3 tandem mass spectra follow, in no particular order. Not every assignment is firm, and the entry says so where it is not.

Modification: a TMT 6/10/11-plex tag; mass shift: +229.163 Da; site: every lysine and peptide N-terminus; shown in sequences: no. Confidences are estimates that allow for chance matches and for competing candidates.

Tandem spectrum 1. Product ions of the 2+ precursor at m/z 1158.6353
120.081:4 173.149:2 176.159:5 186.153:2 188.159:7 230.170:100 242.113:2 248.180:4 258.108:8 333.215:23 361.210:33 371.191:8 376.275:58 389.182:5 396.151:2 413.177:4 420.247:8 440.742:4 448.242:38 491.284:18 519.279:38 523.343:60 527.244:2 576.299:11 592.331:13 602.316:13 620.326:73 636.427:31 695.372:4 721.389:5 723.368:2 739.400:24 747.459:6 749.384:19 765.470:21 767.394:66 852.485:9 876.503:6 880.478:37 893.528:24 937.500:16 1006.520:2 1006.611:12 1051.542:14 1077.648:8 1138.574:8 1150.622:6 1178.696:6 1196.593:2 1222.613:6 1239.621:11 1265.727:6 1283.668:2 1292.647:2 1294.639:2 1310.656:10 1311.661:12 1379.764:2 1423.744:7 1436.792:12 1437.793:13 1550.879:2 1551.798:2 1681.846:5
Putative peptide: MSATFIGNSTAIQELFK - uncertain; alternatively MSATFIGNSTAIQEIFK - uncertain
Leucine and isoleucine cannot be told apart here.
What each peak is, assuming the first:
- 376.275: y1
- 523.343: y2
- 636.427: y3
- 765.470: y4
- 893.528: y5
- 1006.611: y6
- 1077.648: y7
- 1178.696: y8
- 1265.727: y9
- 1379.764: y10
- 1436.792: y11
- 361.210: b1
- 448.242: b2
- 519.279: b3
- 620.326: b4
- 767.394: b5
- 880.478: b6
- 937.500: b7
- 1051.542: b8
- 1138.574: b9
- 1239.621: b10
- 1310.656: b11
- 1423.744: b12
- 1551.798: b13
- 747.459: y4-H2O
- 876.503: y5-NH3
- 602.316: b4-H2O
- 749.384: b5-H2O
- 1292.647: b11-H2O
- 333.215: a1
- 420.247: a2
- 491.284: a3
- 592.331: a4
- 739.400: a5
- 852.485: a6
- 258.108: int. QE
- 371.191: int. IQE
- 120.081: immonium F
- 230.170: cleaved tag
- 1311.661: b11 isotope
- 1437.793: y11 isotope

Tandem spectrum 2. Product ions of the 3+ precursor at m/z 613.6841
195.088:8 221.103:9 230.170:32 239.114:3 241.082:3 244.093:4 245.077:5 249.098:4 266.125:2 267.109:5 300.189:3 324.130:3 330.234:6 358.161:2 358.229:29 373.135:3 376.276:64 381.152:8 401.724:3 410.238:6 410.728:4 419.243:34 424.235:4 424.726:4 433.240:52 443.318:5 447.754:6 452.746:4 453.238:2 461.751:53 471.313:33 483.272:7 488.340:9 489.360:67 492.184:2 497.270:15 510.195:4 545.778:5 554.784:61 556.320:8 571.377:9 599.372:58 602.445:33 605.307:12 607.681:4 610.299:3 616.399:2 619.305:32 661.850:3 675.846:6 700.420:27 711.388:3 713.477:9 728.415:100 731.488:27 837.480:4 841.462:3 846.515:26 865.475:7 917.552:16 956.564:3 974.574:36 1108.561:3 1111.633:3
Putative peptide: QLQEHGADELLK - secure
What each peak is:
- 376.276: y1
- 489.360: y2
- 602.445: y3
- 731.488: y4
- 846.515: y5
- 917.552: y6
- 974.574: y7
- 1111.633: y8
- 556.320: y8++
- 358.229: b1
- 471.313: b2
- 599.372: b3
- 728.415: b4
- 865.475: b5
- 433.240: b5++
- 461.751: b6++
- 497.270: b7++
- 1108.561: b8
- 554.784: b8++
- 619.305: b9++
- 675.846: b10++
- 713.477: y4-H2O
- 956.564: y7-H2O
- 711.388: b4-NH3
- 424.235: b5-H2O++
- 424.726: b5-NH3++
- 452.746: b6-H2O++
- 453.238: b6-NH3++
- 545.778: b8-H2O++
- 610.299: b9-H2O++
- 330.234: a1
- 443.318: a2
- 571.377: a3
- 700.420: a4
- 837.480: a5
- 607.681: precursor-H2O+++
- 195.088: int. HG
- 239.114: int. EH-CO
- 244.093: int. GAD
- 245.077: int. DE
- 249.098: int. EH-H2O
- 266.125: int. HGA
- 267.109: int. EH
- 324.130: int. EHG
- 358.161: int. DEL
- 373.135: int. GADE
- 381.152: int. HGAD
- 230.170: cleaved tag

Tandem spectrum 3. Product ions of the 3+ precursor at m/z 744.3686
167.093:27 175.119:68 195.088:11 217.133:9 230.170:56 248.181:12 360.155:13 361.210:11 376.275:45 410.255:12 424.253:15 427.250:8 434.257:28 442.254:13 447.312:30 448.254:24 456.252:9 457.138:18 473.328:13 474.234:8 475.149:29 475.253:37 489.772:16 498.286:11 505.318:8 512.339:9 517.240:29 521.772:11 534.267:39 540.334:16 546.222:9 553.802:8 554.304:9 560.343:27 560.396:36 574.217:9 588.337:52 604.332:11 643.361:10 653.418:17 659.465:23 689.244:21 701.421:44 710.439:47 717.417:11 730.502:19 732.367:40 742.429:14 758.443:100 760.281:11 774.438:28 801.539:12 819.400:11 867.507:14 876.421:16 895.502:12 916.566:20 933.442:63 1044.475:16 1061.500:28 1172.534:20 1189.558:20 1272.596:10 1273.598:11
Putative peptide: MNILGHM[Oxidation]QQGGSPTPFDR - secure
What each peak is:
- 175.119: y1
- 534.267: y4
- 732.367: y6
- 819.400: y7
- 876.421: y8
- 933.442: y9
- 1061.500: y10
- 1189.558: y11
- 361.210: b1
- 475.253: b2
- 588.337: b3
- 701.421: b4
- 758.443: b5
- 895.502: b6
- 448.254: b6++
- 521.772: b7++
- 517.240: y4-NH3
- 1044.475: y10-NH3
- 1172.534: y11-NH3
- 1272.596: y12-CH4SO
- 560.343: a3
- 867.507: a6
- 167.093: int. GH-CO
- 195.088: int. GH
- 360.155: int. PFD
- 230.170: cleaved tag
- 1273.598: y12-CH4SO isotope

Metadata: Biological source: Drosophila melanogaster. Sample details: run type: fraction series; strain: w1118; material: thorax (skeletal muscle), male; mixed conditions: age 1 week and 8 weeks; fraction: 8. Enzymatic digestion was performed using trypsin. Peptides were fragmented with HCD and the spectra were recorded on Orbitrap Fusion.